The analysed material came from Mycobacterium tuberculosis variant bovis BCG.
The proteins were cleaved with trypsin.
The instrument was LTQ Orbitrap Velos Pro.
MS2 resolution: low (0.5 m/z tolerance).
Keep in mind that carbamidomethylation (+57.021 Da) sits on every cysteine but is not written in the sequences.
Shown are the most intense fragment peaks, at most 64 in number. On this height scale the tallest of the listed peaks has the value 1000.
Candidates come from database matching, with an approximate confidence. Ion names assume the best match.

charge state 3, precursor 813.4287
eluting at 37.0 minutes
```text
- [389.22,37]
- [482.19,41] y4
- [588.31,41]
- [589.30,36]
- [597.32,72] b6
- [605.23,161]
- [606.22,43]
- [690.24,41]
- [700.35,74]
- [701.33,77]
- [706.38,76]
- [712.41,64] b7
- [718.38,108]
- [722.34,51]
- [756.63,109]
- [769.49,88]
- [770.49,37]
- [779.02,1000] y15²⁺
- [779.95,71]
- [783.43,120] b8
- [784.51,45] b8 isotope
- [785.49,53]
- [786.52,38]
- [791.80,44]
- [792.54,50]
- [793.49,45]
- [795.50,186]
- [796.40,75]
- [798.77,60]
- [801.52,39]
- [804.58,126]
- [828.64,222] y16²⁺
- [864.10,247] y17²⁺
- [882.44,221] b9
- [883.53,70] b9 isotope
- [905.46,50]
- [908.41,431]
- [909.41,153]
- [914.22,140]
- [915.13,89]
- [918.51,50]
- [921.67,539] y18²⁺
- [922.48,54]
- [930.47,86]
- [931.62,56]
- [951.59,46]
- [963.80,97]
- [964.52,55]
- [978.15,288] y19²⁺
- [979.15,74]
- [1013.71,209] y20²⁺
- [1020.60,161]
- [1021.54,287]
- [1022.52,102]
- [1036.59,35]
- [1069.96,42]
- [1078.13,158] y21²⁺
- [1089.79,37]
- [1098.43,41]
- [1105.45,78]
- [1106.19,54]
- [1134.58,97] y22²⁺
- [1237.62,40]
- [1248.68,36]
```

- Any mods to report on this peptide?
  Nope.

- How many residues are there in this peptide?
  Its length is 24 residues.

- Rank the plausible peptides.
  AVLEALDAVPAQVHDAATAIGYSR [99%]

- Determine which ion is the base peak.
  That peak, m/z 779.02, is y15²⁺: the last 15 residues (PAQVHDAATAIGYSR), charge 2+.